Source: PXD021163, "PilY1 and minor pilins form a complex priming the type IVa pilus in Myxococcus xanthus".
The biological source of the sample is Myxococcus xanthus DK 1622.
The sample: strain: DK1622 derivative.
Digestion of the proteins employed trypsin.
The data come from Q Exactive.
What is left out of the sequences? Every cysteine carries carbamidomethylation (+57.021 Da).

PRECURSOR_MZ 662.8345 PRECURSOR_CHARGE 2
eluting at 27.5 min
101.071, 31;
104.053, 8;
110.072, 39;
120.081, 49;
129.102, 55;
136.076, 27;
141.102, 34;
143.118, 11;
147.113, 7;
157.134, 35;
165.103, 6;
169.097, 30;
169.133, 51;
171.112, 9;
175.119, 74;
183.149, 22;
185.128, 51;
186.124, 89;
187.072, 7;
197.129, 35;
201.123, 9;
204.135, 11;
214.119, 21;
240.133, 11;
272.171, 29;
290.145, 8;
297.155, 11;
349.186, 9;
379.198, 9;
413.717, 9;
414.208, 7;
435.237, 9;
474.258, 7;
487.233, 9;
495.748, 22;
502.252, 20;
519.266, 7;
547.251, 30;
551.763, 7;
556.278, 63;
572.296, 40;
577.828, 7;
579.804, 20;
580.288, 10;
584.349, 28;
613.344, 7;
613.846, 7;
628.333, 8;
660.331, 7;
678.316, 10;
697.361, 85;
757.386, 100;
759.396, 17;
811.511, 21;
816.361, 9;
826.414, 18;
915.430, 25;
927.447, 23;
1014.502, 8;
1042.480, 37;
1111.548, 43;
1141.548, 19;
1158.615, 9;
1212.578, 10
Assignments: y1 +R = 175.119, y3 +PY = 435.237, y4 +H = 572.296, y6 +ED = 816.361, y7 +V = 915.430, y8 +V = 1014.502, y9 +P = 1111.548, y9^2 = 556.278, b2 +NV = 214.119, a2 = 186.124, Imm-H = 110.072, Imm-Y = 136.076
Best match: NVPVVEDHPYR - confident, 99%
PTMs: none | Calculated monoisotopic mass: 1323.6571 Da | Mass error: -2.0 ppm | Explained intensity: 29% | Cleavages seen: 7 of 10 | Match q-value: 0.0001 | From protein: DEAD-box ATP-dependent RNA helicase RhpA (MXAN_4081, Q1D514) | Protein positions: 366-376 | Organism: Myxococcus xanthus
Probable second peptide in the scan: LNHHPVQM(+15.99)QMPIGAEDR (3+, m/z 663.65): y2 = 290.145, b4 = 502.252, y5 = 547.251, y6 = 660.331, y7 = 757.386